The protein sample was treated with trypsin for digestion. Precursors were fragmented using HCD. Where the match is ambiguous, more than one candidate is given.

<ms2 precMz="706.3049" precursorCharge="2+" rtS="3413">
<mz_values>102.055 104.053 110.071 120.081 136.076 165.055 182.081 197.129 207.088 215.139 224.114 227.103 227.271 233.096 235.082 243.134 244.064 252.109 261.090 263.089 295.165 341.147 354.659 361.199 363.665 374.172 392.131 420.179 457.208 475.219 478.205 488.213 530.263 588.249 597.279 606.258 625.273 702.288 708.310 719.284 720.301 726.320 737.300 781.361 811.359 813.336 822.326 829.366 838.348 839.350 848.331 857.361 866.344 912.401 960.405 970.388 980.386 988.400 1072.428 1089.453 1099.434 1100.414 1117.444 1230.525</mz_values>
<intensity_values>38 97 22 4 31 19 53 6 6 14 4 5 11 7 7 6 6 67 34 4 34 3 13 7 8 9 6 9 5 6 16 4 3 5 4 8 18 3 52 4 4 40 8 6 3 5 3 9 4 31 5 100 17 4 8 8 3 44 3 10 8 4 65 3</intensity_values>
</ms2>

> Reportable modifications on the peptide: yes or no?
No modifications to list.

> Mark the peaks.
182.08 is y1 | 295.17 is y2 | 252.11 is b2 | 478.21 is b4 | 625.27 is b5 | 726.32 is b6 | 363.67 is b6(2+) | 857.36 is b7 | 988.40 is b8 | 1117.44 is b9 | 1230.53 is b10 | 235.08 is b2-17 | 708.31 is b6-18 | 354.66 is b6-18(2+) | 839.35 is b7-18 | 420.18 is b7-18(2+) | 970.39 is b8-18 | 1099.43 is b9-18 | 1100.41 is b9-17 | 224.11 is a2 | 597.28 is a5 | 829.37 is a7 | 960.41 is a8 | 1089.45 is a9 | 215.14 is int. EL-28 | 227.10 is int. PE | 233.10 is int. TM | 243.13 is int. EL | 261.09 is int. ME | 263.09 is int. MM | 341.15 is int. NPE | 374.17 is int. PEF | 392.13 is int. MME | 475.22 is int. PEFT | 488.21 is int. NPEF | 606.26 is int. PEFTM | 737.30 is int. PEFTMM | 102.06 is imm. E | 104.05 is imm. M | 110.07 is imm. H | 120.08 is imm. F | 136.08 is imm. Y

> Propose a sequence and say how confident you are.
#1 HNPEFTMMELY: 0.99

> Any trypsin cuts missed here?
None were missed.

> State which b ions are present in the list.
b2, b4, b5, b6, b7, b8, b9 and b10.

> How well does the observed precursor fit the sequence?
A theoretical m/z of 706.3047 puts the error at +0.3 ppm.

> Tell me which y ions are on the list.
y1 and y2.